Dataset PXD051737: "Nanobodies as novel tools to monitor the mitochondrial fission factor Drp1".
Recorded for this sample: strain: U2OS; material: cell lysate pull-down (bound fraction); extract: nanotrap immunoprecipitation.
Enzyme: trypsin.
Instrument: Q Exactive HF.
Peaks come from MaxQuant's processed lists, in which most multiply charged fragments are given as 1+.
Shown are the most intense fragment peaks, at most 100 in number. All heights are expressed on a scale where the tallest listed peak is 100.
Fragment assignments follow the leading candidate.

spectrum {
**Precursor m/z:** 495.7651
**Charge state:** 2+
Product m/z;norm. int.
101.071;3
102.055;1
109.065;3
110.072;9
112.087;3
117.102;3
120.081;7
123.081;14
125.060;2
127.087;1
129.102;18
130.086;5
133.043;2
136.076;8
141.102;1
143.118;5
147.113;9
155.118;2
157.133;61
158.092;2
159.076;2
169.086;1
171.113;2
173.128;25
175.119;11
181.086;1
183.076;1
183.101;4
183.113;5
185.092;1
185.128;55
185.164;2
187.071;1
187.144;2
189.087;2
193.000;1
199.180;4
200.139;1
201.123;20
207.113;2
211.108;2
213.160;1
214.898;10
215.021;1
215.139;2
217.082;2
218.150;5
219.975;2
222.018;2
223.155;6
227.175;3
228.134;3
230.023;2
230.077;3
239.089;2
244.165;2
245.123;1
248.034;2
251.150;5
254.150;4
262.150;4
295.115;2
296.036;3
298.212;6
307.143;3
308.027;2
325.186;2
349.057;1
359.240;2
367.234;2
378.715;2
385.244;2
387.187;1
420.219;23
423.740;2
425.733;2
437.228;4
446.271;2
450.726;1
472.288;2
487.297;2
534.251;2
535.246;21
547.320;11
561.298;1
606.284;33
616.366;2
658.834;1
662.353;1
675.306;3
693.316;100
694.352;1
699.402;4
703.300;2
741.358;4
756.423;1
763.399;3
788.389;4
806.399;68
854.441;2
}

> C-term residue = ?
R, that is, arginine.

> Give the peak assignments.
* 175.119 = y(1) +R
* 262.150 = y(2) +S
* 420.219 = y(4) +SA
* 535.246 = y(5) +D
* 606.284 = y(6) +A
* 693.316 = y(7) +S
* 806.399 = y(8) +L
* 185.128 = b(2) +AL
* 298.212 = b(3) +L
* 385.244 = b(4) +S
* 158.092 = y(1)-NH3
* 245.123 = y(2)-NH3
* 675.306 = y(7)-H2O
* 788.389 = y(8)-H2O
* 367.234 = b(4)-H2O
* 157.133 = a(2)
* 159.076 = int(SA)
* 173.128 = int(LS-CO)
* 183.113 = int(LS-H2O)
* 187.071 = int(AD)
* 199.180 = int(LL-CO)
* 201.123 = int(LS)
* 227.175 = int(LL)
* 387.187 = int(LSAD)
* 112.087 = R-NH3 immonium

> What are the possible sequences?
ALLSADSASR, probability 99%

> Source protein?
Ubiquitin carboxyl-terminal hydrolase 5 (USP5, P45974), residues 153 to 162.

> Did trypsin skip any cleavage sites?
None.

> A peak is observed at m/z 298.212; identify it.
The m/z 298.212 peak is b(3), meaning the first 3 residues (ALL), charge 1+.

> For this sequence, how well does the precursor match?
Calculation gives m/z 495.7644, hence an error of +1.5 ppm.